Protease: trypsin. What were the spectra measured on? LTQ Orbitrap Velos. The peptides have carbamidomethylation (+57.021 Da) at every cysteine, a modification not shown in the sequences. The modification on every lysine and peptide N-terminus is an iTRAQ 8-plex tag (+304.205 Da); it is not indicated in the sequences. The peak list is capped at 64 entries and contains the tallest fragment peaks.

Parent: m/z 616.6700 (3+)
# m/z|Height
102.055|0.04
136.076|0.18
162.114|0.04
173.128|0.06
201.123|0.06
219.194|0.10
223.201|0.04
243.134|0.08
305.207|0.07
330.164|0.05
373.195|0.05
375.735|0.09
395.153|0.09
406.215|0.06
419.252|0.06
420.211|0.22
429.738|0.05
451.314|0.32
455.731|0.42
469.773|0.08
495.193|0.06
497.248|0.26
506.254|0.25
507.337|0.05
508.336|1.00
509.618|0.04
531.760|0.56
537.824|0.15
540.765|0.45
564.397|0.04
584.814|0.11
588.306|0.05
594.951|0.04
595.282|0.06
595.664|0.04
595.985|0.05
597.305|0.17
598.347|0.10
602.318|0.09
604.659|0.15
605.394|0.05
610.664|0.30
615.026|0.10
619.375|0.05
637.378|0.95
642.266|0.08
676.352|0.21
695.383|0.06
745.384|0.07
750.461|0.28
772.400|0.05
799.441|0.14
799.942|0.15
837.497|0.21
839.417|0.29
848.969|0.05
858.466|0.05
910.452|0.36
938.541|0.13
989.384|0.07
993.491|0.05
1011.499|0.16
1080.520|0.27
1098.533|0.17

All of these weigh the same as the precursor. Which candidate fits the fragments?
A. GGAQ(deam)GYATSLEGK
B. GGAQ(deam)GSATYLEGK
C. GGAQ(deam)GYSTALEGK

(A)

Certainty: fairly high
Labelled peaks:
102.055	immonium E
136.076	immonium Y
173.128	int SL-CO
201.123	int SL
243.134	int LE
330.164	int SLE
375.735	y_4++
419.252	b_2
451.314	y_1
469.773	y_6++
508.336	y_2
610.664	precursor-H2O+++
637.378	y_3
676.352	b_5
750.461	y_4
837.497	y_5
839.417	b_6
910.452	b_7
938.541	y_6
993.491	b_8-H2O
1011.499	b_8
1080.520	b_9-H2O
1098.533	b_9